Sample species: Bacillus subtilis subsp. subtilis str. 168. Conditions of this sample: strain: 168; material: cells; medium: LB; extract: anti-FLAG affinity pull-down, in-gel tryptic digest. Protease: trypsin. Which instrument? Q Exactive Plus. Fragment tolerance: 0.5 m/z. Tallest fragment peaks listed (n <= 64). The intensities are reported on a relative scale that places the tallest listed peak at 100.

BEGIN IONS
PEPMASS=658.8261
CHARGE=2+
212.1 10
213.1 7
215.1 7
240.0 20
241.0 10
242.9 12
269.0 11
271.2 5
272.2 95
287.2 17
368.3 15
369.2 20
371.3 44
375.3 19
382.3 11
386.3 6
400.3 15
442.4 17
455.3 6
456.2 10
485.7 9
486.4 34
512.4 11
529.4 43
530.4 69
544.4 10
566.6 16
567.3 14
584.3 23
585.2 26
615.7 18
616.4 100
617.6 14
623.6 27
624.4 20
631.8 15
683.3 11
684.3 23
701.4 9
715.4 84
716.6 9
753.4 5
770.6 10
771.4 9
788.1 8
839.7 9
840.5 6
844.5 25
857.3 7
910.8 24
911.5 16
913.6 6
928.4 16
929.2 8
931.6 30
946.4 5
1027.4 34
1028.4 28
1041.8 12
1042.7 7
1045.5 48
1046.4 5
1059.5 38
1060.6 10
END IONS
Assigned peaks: y2 +PR (272.2); y3 +V (371.3); y4 +A (442.4); y5 +S (529.4); y6 +S (616.4); y7 +V (715.4); y8 +E (844.5); y9 +S (931.6); y10 +Q (1059.5); y10 2+ (530.4); b3 +QEQ (386.3); b6 +SEV (701.4); b9 +SSA (946.4); b10 +V (1045.5); y9-H2O (913.6); b3-NH3 (369.2); b4-H2O (455.3); b4-NH3 (456.2); b5-H2O (584.3); b5-NH3 (585.2); b6-H2O (683.3); b6-NH3 (684.3); b8-H2O (857.3); b9-H2O (928.4); b10-H2O (1027.4); y6 13C (617.6); y7 13C (716.6); b10-H2O 13C (1028.4); b10 13C (1046.4); y10 13C (1060.6)
Call: QEQSEVSSAVPR
Confidence in the match: 99%
Modified residues: none; Monoisotopic mass: 1315.6368 Da; Precursor error: +0.6 ppm; Matched intensity: 66%; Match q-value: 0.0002; Measured neutral mass: 1315.638 Da